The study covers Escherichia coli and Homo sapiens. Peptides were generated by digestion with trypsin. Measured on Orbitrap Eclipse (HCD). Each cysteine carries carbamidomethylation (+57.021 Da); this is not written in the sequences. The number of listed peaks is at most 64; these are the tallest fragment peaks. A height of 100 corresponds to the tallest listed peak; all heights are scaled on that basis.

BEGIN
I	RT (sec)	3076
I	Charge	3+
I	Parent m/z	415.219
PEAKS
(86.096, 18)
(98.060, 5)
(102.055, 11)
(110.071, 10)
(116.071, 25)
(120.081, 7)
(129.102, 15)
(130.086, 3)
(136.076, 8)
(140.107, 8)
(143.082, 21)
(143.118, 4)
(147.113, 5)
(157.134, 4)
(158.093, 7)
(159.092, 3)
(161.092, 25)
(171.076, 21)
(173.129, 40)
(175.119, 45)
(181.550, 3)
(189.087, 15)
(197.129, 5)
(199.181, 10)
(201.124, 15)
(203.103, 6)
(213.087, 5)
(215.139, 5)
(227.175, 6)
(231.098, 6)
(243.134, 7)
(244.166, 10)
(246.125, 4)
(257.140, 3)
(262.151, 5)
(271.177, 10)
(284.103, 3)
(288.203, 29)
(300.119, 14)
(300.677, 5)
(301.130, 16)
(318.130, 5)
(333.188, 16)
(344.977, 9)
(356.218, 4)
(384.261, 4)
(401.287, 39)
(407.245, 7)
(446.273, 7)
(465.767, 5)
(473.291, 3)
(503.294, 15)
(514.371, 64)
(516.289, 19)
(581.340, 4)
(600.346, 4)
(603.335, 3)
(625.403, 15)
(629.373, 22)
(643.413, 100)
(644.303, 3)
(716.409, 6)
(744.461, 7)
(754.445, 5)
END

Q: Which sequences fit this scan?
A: YHLTEPGLASR - 99%

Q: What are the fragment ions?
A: 175.119: y_1; 262.151: y_2; 333.188: y_3; 446.273: y_4; 503.294: y_5; 600.346: y_6; 300.677: y_6++; 301.130: b_2; 644.303: b_5; 158.093: y_1-NH3; 86.096: imm(L/I); 102.055: imm(E); 110.071: imm(H); 136.076: imm(Y)

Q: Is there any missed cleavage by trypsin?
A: None.

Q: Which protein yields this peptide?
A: Sphingomyelin phosphodiesterase 4 (SMPD4, Q9NXE4, Homo sapiens), residues 778 to 788.